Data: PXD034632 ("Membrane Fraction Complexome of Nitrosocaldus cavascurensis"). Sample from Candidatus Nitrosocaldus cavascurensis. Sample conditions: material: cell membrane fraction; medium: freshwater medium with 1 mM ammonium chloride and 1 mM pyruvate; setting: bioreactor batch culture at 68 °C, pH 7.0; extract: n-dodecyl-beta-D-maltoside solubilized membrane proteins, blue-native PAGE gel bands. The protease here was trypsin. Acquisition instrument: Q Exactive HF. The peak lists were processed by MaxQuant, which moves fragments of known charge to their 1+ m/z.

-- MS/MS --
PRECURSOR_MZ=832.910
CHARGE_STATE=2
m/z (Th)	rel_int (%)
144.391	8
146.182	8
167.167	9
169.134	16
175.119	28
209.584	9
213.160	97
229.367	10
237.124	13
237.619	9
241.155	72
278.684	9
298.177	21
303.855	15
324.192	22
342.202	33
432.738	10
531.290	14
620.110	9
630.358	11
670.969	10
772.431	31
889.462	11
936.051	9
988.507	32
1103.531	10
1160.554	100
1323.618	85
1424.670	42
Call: no reliable match
Measured neutral mass: 1663.805 Da